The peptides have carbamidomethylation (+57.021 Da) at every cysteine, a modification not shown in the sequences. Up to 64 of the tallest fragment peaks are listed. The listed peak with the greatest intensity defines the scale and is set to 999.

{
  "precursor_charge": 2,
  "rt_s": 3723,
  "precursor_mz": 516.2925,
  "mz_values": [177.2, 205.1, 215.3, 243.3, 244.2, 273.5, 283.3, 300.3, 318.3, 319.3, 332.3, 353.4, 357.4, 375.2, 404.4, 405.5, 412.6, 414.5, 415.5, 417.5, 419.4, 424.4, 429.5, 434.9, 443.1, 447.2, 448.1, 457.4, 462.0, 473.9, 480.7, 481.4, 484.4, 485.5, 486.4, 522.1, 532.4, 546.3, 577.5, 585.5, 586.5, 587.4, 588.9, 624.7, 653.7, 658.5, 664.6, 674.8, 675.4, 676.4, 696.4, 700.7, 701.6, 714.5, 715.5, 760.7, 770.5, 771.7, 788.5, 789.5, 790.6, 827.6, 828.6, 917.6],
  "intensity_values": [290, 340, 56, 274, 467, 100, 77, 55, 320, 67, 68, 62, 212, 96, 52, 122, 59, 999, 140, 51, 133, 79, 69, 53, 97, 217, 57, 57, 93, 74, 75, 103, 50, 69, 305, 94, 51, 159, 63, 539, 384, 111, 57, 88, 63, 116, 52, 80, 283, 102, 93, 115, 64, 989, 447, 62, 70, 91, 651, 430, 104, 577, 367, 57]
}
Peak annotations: a2 177.2 | b2 205.1 | y2 244.2 | b3-H2O 300.3 | b3 318.3 | y3 357.4 | y7^2 414.5 | b4 447.2 | b4 13C 448.1 | y4 486.4 | b5 546.3 | y5 585.5 | b6 675.4 | b6 13C 676.4 | y6-H2O 696.4 | y6 714.5 | y6 13C 715.5 | b7-H2O 770.5 | b7 788.5 | b7 13C 789.5 | y7 827.6 | y7 13C 828.6
Ranked matches: {"GFLEVEIPK": "secure"}
Modified residues: none
Chemical formula: C49H78N10O14
Mass error: +0.5 ppm
Bonds covered: 6 of 8
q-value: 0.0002
Measured neutral mass: 1030.570 Da

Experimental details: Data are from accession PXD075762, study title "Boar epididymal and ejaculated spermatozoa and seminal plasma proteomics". Origin (species): Sus scrofa domesticus. SDS protein extraction, SDS-PAGE (4-20%) cut into 20 bands, in-gel digestion, C18 zip-tip cleanup; nanoLC (PepMap C18 50 cm, 90 min gradient) on LTQ Orbitrap Velos, positive DDA top-20 CID. Sample conditions: strain: Pietrain; material: ejaculated spermatozoa; health: mature fertile; fraction: gel band 3; extract: SDS extraction, SDS-PAGE in-gel tryptic digest. Proteins were proteolysed with trypsin. Data were collected with CID fragmentation on LTQ Orbitrap Velos. Fragments were measured at unit resolution, so match them within 0.5 m/z.